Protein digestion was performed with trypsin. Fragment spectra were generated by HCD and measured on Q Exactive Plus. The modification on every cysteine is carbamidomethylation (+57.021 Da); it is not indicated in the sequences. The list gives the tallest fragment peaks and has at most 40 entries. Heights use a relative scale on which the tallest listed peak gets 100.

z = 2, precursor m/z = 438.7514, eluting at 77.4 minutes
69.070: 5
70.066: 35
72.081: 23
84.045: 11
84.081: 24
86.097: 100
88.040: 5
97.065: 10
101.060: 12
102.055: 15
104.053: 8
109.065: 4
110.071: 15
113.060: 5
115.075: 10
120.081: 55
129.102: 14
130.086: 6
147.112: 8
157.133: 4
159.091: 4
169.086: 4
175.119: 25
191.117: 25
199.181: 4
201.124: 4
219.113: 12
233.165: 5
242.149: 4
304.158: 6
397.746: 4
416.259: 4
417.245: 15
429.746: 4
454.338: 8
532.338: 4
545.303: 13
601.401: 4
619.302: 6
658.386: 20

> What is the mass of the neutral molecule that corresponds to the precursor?
With 1.00728 as the proton mass, (m/z − 1.00728) × 2 = 875.488 Da.

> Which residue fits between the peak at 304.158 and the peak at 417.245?
The peaks are 113.087 apart, matching leucine or isoleucine (L/I) with residue mass 113.084.

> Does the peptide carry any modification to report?
No modification to report.

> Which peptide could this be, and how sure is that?
AFLQLER - 95%

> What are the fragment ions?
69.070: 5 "?"
70.066: 35 "?"
72.081: 23 "?"
84.045: 11 "imm. E-18"
84.081: 24 "?"
86.097: 100 "imm. L/I"
88.040: 5 "?"
97.065: 10 "?"
101.060: 12 "?"
102.055: 15 "imm. E"
104.053: 8 "?"
109.065: 4 "?"
110.071: 15 "?"
113.060: 5 "?"
115.075: 10 "?"
120.081: 55 "imm. F"
129.102: 14 "?"
130.086: 6 "?"
147.112: 8 "?"
157.133: 4 "?"
159.091: 4 "?"
169.086: 4 "?"
175.119: 25 "y1"
191.117: 25 "a2"
199.181: 4 "?"
201.124: 4 "?"
219.113: 12 "b2"
233.165: 5 "?"
242.149: 4 "int LQ"
304.158: 6 "y2"
397.746: 4 "?"
416.259: 4 "?"
417.245: 15 "y3"
429.746: 4 "precursor-18^2+"
454.338: 8 "?"
532.338: 4 "?"
545.303: 13 "y4"
601.401: 4 "?"
619.302: 6 "?"
658.386: 20 "y5"

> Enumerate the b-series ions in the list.
b2.